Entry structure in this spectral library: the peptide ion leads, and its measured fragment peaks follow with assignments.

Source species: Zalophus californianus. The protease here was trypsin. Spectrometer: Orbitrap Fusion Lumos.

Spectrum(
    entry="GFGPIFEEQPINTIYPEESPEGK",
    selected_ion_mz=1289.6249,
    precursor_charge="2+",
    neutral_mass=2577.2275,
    peaks=[(167.03, 56), (168.07, 245), (179.03, 33), (183.15, 232, "PI-CO internal"), (186.08, 161), (186.12, 28, "y2-H2O"), (197.05, 39), (204.09, 478), (204.14, 151, "y2"), (211.14, 83, "PI internal"), (227.10, 83, "PE internal"), (240.17, 98), (249.12, 31, "FE-CO internal"), (268.17, 81, "GPI internal"), (274.09, 252), (277.12, 70, "FE internal"), (284.13, 39, "PEG internal"), (292.11, 62), (315.17, 30, "y3-H2O"), (325.19, 98, "PIN internal"), (329.18, 32, "INT internal"), (331.18, 30, "a4"), (351.20, 36), (356.15, 53, "PEE internal"), (358.22, 35, "PIF internal"), (359.17, 32, "b4"), (366.14, 135), (370.22, 52), (387.24, 81), (406.16, 52, "FEE internal"), (408.23, 62), (412.22, 64, "y4-H2O"), (415.24, 56, "FGPI internal"), (423.20, 39), (425.17, 44), (426.24, 92), (430.23, 487, "y4"), (443.18, 93, "PEES internal"), (444.26, 100, "a5"), (472.26, 80, "b5"), (487.26, 40, "PIFE internal"), (499.26, 37, "y5-H2O"), (517.27, 280, "y5"), (519.26, 34), (521.31, 44), (528.20, 32), (534.22, 32, "FEEQ internal"), (537.28, 29), (539.32, 34, "PINTI internal"), (544.28, 40), (555.30, 42), (574.30, 29), (583.29, 41), (591.33, 49, "a6"), (601.31, 53, "b6-H2O"), (606.24, 31), (616.30, 41, "y11-H2O^2"), (619.33, 33, "b6"), (628.30, 47, "y6-H2O"), (633.33, 32), (646.31, 122, "y6"), (669.28, 50, "PEESPE internal"), (673.33, 38), (684.37, 30), (685.35, 32), (702.38, 69, "PINTIY internal"), (720.38, 35, "a7"), (730.36, 56, "b7-H2O"), (744.35, 68), (748.37, 51, "b7"), (775.35, 34, "y7"), (801.38, 31), (802.38, 34), (836.38, 38), (854.39, 108, "y8-H2O"), (859.41, 49, "b8-H2O"), (872.40, 1000, "y8"), (877.42, 38, "b8"), (987.46, 34, "b9-H2O"), (988.47, 44), (1005.47, 45, "b9"), (1006.47, 54, "b9+i"), (1017.46, 58, "y9-H2O"), (1035.47, 448, "y9"), (1148.55, 58, "y10"), (1249.60, 69, "y11"), (1346.62, 31, "y12-NH3"), (1363.64, 57, "y12"), (1364.64, 65, "y12+i"), (1556.76, 37, "y14-NH3"), (1573.78, 143, "y14"), (1574.78, 280), (1684.82, 43, "y15-NH3"), (1685.82, 54, "y15-NH3+i"), (1831.88, 30), (1848.86, 54), (1849.86, 103), (1960.92, 31), (1995.90, 32), (1996.94, 33)]
)
Probability: 99%

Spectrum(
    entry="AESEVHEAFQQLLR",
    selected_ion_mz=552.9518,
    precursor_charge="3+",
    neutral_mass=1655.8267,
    peaks=[(136.08, 94), (143.12, 49), (147.11, 64), (155.08, 278), (159.09, 43), (161.09, 56), (166.06, 38), (173.09, 957, "a2"), (173.13, 318), (175.12, 290, "y1"), (189.09, 92), (199.07, 33, "ES-H2O internal"), (199.18, 46), (201.09, 433, "b2"), (201.12, 182), (209.14, 51, "VH-CO internal"), (217.08, 205, "ES internal"), (220.11, 33), (237.14, 135, "VH internal"), (239.12, 65, "HE-CO internal"), (245.08, 45), (249.10, 30, "HE-H2O internal"), (263.10, 31), (267.11, 169, "HE internal"), (271.18, 48, "y2-NH3"), (276.14, 42, "FQ internal"), (288.21, 118, "y2"), (320.14, 42, "HEA-H2O internal"), (328.12, 32), (338.15, 52, "HEA internal"), (366.18, 102, "EVH internal"), (392.15, 40), (401.29, 202, "y3"), (425.22, 118), (453.21, 184, "SEVH internal"), (457.69, 36), (476.24, 35), (485.22, 29, "HEAF internal"), (511.34, 36, "y4-H2O"), (512.33, 52, "y4-NH3"), (529.35, 371, "y4"), (543.74, 36), (562.80, 76, "y9-NH3^2"), (564.25, 61), (571.31, 679, "y9^2"), (574.29, 44), (582.26, 239), (587.31, 31), (612.34, 38, "y10-NH3^2"), (620.85, 167, "y10^2"), (625.30, 30, "a6"), (635.29, 32, "b6-H2O"), (639.39, 30), (640.38, 120, "y5-NH3"), (653.29, 164, "b6"), (657.41, 294, "y5"), (676.86, 31, "y11-NH3^2"), (685.37, 36, "y11^2"), (693.29, 57), (703.38, 36), (704.37, 31), (711.30, 40), (719.88, 67, "y12-H2O^2"), (720.38, 113, "y12-NH3^2"), (728.89, 551, "y12^2"), (745.38, 65), (764.33, 85, "b7-H2O"), (772.37, 41), (775.39, 47), (776.38, 29), (778.39, 46), (782.34, 82, "b7"), (784.40, 140, "y13-H2O^2"), (787.45, 42, "y6-NH3"), (790.40, 148), (791.40, 158), (793.40, 126, "y13^2"), (800.37, 52), (804.48, 401, "y6"), (806.47, 34), (832.41, 168), (853.37, 122, "b8"), (858.49, 72, "y7-NH3"), (875.52, 838, "y7"), (877.51, 74), (889.50, 33), (891.47, 33), (903.48, 138), (904.48, 187), (911.40, 31), (928.42, 56), (945.49, 85), (986.54, 56, "y8-H2O"), (987.53, 102, "y8-NH3"), (1000.45, 68, "b9"), (1004.56, 1000, "y8"), (1056.48, 36), (1124.59, 38, "y9-NH3"), (1141.62, 423, "y9"), (1240.68, 45, "y10")]
)
Probability: 99%

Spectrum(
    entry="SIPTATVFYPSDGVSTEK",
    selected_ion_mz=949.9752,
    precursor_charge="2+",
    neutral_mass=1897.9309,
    peaks=[(171.11, 108, "PT-CO internal"), (173.13, 152, "a2"), (175.12, 40), (178.29, 20), (181.10, 161, "PT-H2O internal"), (183.11, 16, "b2-H2O"), (185.09, 16, "PS internal"), (199.11, 145, "PT internal"), (201.12, 51, "b2"), (216.13, 21), (219.15, 20), (240.13, 19), (244.17, 44), (252.13, 220, "PTA-H2O internal"), (254.15, 65), (256.13, 21), (258.15, 20, "y2-H2O"), (270.15, 149, "PTA internal"), (276.16, 23, "y2"), (280.17, 20, "b3-H2O"), (283.14, 23), (288.20, 33), (300.12, 60, "PSD internal"), (326.17, 19), (327.17, 31), (329.19, 28), (335.17, 29), (337.19, 17), (339.17, 39), (343.20, 20), (348.19, 21, "TVF internal"), (353.18, 359), (355.20, 26), (357.14, 31, "PSDG internal"), (357.18, 24), (363.20, 45), (371.19, 201, "PTAT internal"), (377.20, 55, "y3"), (392.11, 39), (398.24, 21), (405.18, 21), (411.19, 24), (424.26, 34), (426.23, 18), (428.22, 71), (434.24, 89), (438.20, 20), (440.22, 17), (442.27, 51, "a5"), (446.22, 25, "y4-H2O"), (452.25, 182, "b5-H2O"), (456.21, 100, "PSDGV internal"), (464.24, 203, "y4"), (470.26, 75, "b5"), (500.25, 18), (521.28, 16), (535.29, 47), (539.28, 32), (543.24, 39, "PSDGVS internal"), (553.30, 24, "b6-H2O"), (563.30, 44, "y5"), (571.32, 22, "b6"), (573.32, 72), (581.32, 21), (589.34, 22), (599.32, 43), (608.27, 24), (615.31, 17), (617.33, 60, "PTATVF internal"), (620.33, 260, "y6"), (634.35, 34), (652.37, 16, "b7-H2O"), (664.32, 16), (735.36, 85, "y7"), (737.30, 21), (745.34, 19), (748.34, 17), (752.39, 25), (755.32, 31), (762.38, 40), (766.34, 20), (773.33, 59), (780.39, 20), (791.34, 37), (822.39, 44, "y8"), (883.42, 37), (901.43, 100, "y9-H2O"), (919.44, 1000, "y9"), (920.65, 18), (979.41, 29), (1064.49, 45, "y10-H2O"), (1082.50, 403, "y10"), (1211.56, 38, "y11-H2O"), (1229.57, 451, "y11"), (1328.64, 142, "y12"), (1429.68, 102, "y13"), (1500.72, 61, "y14"), (1601.77, 21, "y15"), (1602.77, 31, "y15+i"), (1698.82, 28, "y16")]
)
Probability: 99%

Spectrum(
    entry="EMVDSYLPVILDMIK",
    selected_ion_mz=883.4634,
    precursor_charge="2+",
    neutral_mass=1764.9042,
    peaks=[(147.11, 94, "y1"), (159.09, 79), (167.08, 135), (169.10, 31), (169.13, 65, "PV-CO internal"), (175.12, 68), (178.31, 63), (183.15, 35, "LP-CO internal"), (185.09, 228), (185.13, 50), (185.16, 48), (187.11, 32, "VD-CO internal"), (197.13, 182, "PV internal"), (199.18, 116, "IL-CO internal"), (201.12, 58, "LD-CO internal"), (203.07, 56, "DS internal"), (211.14, 41, "LP internal"), (214.16, 31), (215.10, 105, "VD internal"), (215.14, 36), (219.08, 41, "DM-CO internal"), (223.11, 40, "SY-CO internal"), (227.18, 92, "IL internal"), (228.13, 31), (229.12, 51, "LD internal"), (231.12, 37, "MV internal"), (233.10, 481, "a2"), (242.15, 80), (243.08, 87, "b2-H2O"), (243.13, 46), (245.13, 30, "MI internal"), (246.12, 39), (247.08, 31, "DM internal"), (251.10, 41, "SY internal"), (254.15, 33), (260.20, 46, "y2"), (261.09, 351, "b2"), (274.12, 41), (277.16, 33, "YL internal"), (284.13, 113, "VDS-H2O internal"), (302.14, 78, "VDS internal"), (310.21, 186, "LPV internal"), (314.15, 56), (342.15, 134, "b3-H2O"), (342.20, 51, "ILD internal"), (346.14, 35, "MVD internal"), (348.12, 105, "DSY-H2O internal"), (351.14, 31), (360.16, 121, "b3"), (366.13, 79, "DSY internal"), (391.24, 73, "y3"), (395.31, 40), (411.17, 48), (419.19, 42), (423.30, 79, "LPVI internal"), (447.19, 36), (457.18, 64, "b4-H2O"), (473.24, 57, "ILDM internal"), (479.22, 55, "DSYL internal"), (506.27, 164, "y4"), (520.32, 31), (526.20, 88), (538.33, 306, "PVILD internal"), (544.21, 94, "b5-H2O"), (556.29, 62), (593.36, 46), (596.28, 59), (619.35, 205, "y5"), (637.32, 31), (651.41, 60), (669.37, 230, "PVILDM internal"), (675.33, 35), (689.26, 30), (732.43, 168, "y6"), (743.36, 53), (754.45, 38), (782.45, 139), (788.42, 36), (831.50, 39, "y7"), (928.56, 1000, "y8"), (986.44, 58), (987.44, 93), (988.47, 40), (1016.53, 32), (1041.64, 280, "y9"), (1094.52, 41), (1101.46, 36), (1102.47, 85), (1204.70, 113, "y10"), (1210.60, 31), (1264.54, 74), (1265.54, 132), (1291.73, 132, "y11"), (1352.69, 32), (1353.67, 34), (1406.76, 214, "y12"), (1451.62, 59), (1505.83, 46, "y13"), (1506.83, 49, "y13+i"), (1538.65, 132)]
)
Probability: 99%

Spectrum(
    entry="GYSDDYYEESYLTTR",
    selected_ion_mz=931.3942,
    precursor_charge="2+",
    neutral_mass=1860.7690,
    peaks=[(155.08, 53), (155.29, 34), (171.08, 26), (171.11, 46), (173.42, 26), (175.12, 211, "y1"), (181.09, 32), (185.16, 73), (186.12, 37), (193.08, 29), (193.10, 248, "a2"), (198.12, 75), (201.09, 79), (201.12, 37), (203.06, 30), (204.13, 46), (212.10, 43), (213.16, 44), (216.13, 347), (221.09, 100, "b2"), (226.16, 35), (227.10, 39), (233.17, 53), (243.14, 51), (244.17, 74), (246.16, 39), (249.16, 130), (251.10, 46), (258.11, 35), (277.16, 104), (294.18, 39), (300.16, 58), (318.09, 103, "SDD internal"), (348.12, 33), (364.18, 49, "SYL internal"), (372.23, 100), (377.21, 108, "y3"), (404.22, 36), (436.14, 52), (443.21, 36), (520.17, 54, "b5-H2O"), (573.28, 48), (616.37, 50), (617.38, 33), (633.04, 36), (636.32, 50), (654.35, 39), (715.45, 65), (716.45, 72), (740.40, 196, "y6"), (749.45, 43), (814.52, 56), (815.53, 56), (854.40, 39), (869.44, 211, "y7"), (974.47, 39), (990.47, 150), (998.48, 377, "y8"), (1047.49, 226), (1048.49, 315), (1057.62, 76), (1058.61, 136), (1066.52, 71), (1160.59, 45), (1161.55, 584, "y9"), (1171.70, 74), (1181.59, 44), (1272.72, 74), (1289.63, 61), (1324.61, 135, "y10"), (1351.77, 74), (1352.75, 42), (1368.79, 396), (1369.79, 1000), (1418.70, 57), (1439.64, 96, "y11"), (1554.66, 58, "y12"), (1584.93, 96), (1641.69, 53, "y13"), (1642.72, 63)]
)
Probability: 99%